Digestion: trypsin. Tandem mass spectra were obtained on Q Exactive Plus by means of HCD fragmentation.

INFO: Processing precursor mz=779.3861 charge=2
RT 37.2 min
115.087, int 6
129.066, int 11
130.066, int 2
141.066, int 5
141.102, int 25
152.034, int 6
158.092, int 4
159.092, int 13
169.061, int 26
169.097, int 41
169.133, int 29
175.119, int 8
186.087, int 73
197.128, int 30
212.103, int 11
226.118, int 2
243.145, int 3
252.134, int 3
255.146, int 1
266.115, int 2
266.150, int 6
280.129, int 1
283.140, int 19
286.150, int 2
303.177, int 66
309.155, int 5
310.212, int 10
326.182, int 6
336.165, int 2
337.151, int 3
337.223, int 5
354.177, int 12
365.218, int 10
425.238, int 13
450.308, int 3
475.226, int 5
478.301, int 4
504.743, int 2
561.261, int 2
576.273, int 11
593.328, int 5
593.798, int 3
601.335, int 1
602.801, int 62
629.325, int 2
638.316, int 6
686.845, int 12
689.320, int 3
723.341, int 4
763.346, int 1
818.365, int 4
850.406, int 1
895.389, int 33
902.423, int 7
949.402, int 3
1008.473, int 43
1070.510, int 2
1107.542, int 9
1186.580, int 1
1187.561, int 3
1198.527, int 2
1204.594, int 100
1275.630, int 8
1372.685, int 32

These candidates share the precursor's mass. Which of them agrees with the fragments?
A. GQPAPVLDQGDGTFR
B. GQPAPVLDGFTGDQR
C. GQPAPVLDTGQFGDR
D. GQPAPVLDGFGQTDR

Option B: GQPAPVLDGFTGDQR. Number of matched b and y ions: 14 for A, 18 for B, 14 for C and 16 for D.

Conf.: high
Peaks accounted for:
141.10  int(PA-CO)
158.09  a2
169.06  b2-NH3
169.10  int(PA)
169.13  int(PV-CO)
175.12  y1
186.09  b2
197.13  int(PV)
226.12  int(QP)
255.15  a3
266.12  b3-NH3
266.15  int(PAP)
283.14  b3
286.15  y2-NH3
303.18  y2
310.21  int(PVL)
326.18  a4
336.17  b4-H2O
337.15  b4-NH3
354.18  b4
365.22  int(PAPV)
425.24  int(PVLD)
475.23  y4
478.30  int(PAPVL)
504.74  y9^2
576.27  y5
593.33  int(PAPVLD)
593.80  y11-H2O^2
602.80  y11^2
629.33  int(PVLDGF)
638.32  y12^2
686.85  y13^2
723.34  y6
895.39  y8
1008.47  y9
1107.54  y10
1186.58  y11-H2O
1187.56  y11-NH3
1204.59  y11
1275.63  y12
1372.69  y13
Likely interfering peptide: IGEVHDGAATMDWMEQEQER/3 at m/z 778.00, with y4 561.26, y5 689.32, y6 818.37, b9 850.41, y7 949.40